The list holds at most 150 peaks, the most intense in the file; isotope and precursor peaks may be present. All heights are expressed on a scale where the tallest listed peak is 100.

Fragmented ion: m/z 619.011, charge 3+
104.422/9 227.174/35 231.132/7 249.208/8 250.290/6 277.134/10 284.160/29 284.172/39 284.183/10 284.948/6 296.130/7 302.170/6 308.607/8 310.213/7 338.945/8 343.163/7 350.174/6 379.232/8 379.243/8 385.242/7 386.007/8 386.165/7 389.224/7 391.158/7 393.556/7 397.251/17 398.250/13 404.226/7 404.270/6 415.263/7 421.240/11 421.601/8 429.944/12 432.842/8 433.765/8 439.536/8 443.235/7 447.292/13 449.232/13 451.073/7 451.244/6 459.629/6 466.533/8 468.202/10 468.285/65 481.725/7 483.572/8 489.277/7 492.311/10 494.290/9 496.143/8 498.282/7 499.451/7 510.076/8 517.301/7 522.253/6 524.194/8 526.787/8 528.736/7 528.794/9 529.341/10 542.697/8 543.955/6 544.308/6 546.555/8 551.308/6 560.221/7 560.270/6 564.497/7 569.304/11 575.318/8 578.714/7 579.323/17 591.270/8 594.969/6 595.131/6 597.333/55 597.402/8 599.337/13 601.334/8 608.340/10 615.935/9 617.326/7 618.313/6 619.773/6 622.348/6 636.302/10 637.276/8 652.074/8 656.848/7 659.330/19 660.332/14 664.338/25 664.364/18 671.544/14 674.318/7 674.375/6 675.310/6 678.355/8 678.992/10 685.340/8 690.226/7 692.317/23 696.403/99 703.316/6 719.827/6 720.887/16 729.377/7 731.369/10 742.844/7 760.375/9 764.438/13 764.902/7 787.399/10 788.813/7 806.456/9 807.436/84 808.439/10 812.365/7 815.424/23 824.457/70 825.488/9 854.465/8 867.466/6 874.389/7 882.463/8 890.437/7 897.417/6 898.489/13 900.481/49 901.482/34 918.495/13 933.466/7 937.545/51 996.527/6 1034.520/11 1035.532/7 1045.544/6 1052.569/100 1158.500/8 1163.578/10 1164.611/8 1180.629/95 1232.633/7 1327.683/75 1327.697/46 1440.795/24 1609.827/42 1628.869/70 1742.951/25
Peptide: LLTSLFQDLQVEALHK
Probability correct: 0.99
Alternatives: none found
Monoisotopic mass: 1854.0251 Da; Backbone bonds with an ion: 12 of 15; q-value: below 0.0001; From protein: E3 ubiquitin-protein ligase UBR4 (UBR4, Q5T4S7); Organism: Homo sapiens; Measured neutral mass: 1854.011 Da; Order taken from the database: T3-S4, H15-K16
Peak assignments:
* 284.172 = y2
* 397.251 = y3
* 468.285 = y4
* 597.333 = y5
* 696.403 = y6
* 824.457 = y7
* 937.545 = y8
* 1052.569 = y9
* 526.787 = y9^2
* 1180.629 = y10
* 1327.697 = y11
* 664.364 = y11^2
* 1440.795 = y12
* 720.887 = y12^2
* 1628.869 = y14
* 227.174 = b2
* 918.495 = b8
* 379.243 = y3-H2O
* 579.323 = y5-H2O
* 806.456 = y7-H2O
* 807.436 = y7-NH3
* 404.226 = y7-NH3^2
* 310.213 = b3-H2O
* 900.481 = b8-H2O
* 284.160 = int. LTS-H2O
* 302.170 = int. LTS
* 391.158 = int. FQD
* 808.439 = y7-NH3 isotope
* 901.482 = b8-H2O isotope

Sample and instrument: The sample was sourced from Homo sapiens. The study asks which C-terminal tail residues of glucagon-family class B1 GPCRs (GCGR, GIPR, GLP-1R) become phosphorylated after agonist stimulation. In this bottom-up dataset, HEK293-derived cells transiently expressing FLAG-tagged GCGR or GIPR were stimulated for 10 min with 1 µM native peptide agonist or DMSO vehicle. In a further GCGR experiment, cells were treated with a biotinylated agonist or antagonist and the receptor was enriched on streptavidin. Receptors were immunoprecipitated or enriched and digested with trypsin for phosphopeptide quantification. Sample conditions: strain: FreeStyle 293-F; material: cells; treatment: glucagon (1-29); dose: 1 µM; time: 10 min. Digestion was done with trypsin.